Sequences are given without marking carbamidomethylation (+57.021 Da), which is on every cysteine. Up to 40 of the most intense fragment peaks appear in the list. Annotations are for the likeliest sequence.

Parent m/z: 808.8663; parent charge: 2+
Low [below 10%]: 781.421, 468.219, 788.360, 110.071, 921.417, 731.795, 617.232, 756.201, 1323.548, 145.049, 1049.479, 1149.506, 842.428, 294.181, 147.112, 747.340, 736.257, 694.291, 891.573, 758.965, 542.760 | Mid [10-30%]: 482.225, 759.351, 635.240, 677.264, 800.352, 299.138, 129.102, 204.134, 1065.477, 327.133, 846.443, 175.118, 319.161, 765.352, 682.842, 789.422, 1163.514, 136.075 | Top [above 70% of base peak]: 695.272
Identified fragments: 147.112 = y1, 294.181 = y2, 1149.506 = y9, 468.219 = b4, 921.417 = b8, 1049.479 = b9, 1163.514 = b10, 1323.548 = b11, 129.102 = y1-H2O, 800.352 = parent-NH3 2+
Leading candidate: [Gln->pyro-Glu]-QAERPNNQQNCFK
Match probability: 0.90
Precursor error: +1.2 ppm
Backbone bonds with an ion: 6 of 12
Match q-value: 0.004
Neutral mass: 1615.718 Da
Order taken from the database: Q1-R4, P5-Q8

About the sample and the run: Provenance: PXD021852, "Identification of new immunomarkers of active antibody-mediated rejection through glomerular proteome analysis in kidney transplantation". The sample material stems from Homo sapiens. Conditions of this sample: material: laser-microdissected glomeruli from FFPE kidney allograft biopsy. Proteins were digested with trypsin. Run on Orbitrap Fusion Lumos.